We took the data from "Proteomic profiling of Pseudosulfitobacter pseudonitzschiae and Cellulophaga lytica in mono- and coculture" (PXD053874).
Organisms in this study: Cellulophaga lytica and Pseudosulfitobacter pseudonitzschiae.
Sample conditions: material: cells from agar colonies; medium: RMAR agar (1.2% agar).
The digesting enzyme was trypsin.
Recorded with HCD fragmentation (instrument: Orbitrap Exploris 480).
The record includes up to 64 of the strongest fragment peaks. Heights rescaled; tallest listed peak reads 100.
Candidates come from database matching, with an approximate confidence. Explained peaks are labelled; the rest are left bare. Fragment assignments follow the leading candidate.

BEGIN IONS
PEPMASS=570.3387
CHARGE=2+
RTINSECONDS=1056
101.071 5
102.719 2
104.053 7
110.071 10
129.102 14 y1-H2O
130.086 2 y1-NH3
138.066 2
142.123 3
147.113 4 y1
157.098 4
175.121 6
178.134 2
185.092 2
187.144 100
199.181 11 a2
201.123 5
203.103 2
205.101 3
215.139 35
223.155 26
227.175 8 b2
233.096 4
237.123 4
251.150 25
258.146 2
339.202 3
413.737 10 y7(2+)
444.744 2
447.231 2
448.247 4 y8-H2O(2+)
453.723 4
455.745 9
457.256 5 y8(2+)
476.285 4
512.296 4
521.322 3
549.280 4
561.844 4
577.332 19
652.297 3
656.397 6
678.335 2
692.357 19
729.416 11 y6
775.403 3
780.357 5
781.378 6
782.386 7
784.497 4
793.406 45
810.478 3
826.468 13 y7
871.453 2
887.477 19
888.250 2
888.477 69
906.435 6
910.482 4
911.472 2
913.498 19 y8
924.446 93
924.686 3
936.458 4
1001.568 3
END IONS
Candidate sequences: {"LLSPPEDIKK": "90%"}
Chemical formula: C52H90N12O16
Calculated monoisotopic mass: 1138.6598 Da
Matched intensity: 14%
Bonds covered: 4 of 9
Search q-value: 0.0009
Likely also present: TIMTDTTVTR (2+, m/z 569.79): y1 at 175.12, b2 at 215.14, b4 at 447.23, y4 at 476.29, y5 at 577.33, y6 at 692.36, y7 at 793.41, y8 at 924.45